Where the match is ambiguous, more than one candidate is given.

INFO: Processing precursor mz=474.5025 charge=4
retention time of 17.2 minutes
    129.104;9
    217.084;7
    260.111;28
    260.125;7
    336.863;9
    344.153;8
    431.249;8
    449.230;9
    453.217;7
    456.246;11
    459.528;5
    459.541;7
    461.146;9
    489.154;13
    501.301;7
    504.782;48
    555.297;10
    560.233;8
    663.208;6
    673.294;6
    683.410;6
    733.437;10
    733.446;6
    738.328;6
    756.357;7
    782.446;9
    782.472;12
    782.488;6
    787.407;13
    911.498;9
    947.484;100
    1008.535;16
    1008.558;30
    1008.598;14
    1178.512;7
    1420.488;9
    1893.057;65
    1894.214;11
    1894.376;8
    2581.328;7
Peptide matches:
  SEDEVLTIPEVKVHSGR (0.99)
Modified residues: none; Elemental formula: C81H135N23O29; Monoisotopic mass: 1893.9796 Da; Precursor mass error: +0.7 ppm; Matched intensity: 26%; Protein: Cation-independent mannose-6-phosphate receptor (IGF2R, P11717); Location: 2409-2425; Precursor neutral mass: 1893.981 Da; Order not shown by the fragments: S1-E2, V5-L6, T7-I8, V11-K12, V13-R17
Peak identities:
555.30 y5
782.47 y7 +VK
911.50 y8 +E
1008.56 y9 +P
504.78 y9++
336.86 y9+++
782.45 y14++
217.08 b2 +SE
461.15 b4 +DE
673.29 b6 +VL

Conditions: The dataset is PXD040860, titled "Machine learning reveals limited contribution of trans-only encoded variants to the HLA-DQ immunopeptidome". The specimen is from Homo sapiens. Sample details: run type: fraction series; strain: IHW09052; material: HLA-homozygous B lymphoblastoid cells; medium: RPMI with 15% fetal bovine serum and sodium pyruvate; extract: HLA-DQ-bound peptides (SPVL3 antibody affinity eluate); fraction: RP-HPLC fraction 20. Take into account that no protease digestion was applied to these peptides. The peptides were measured on TripleTOF 5600.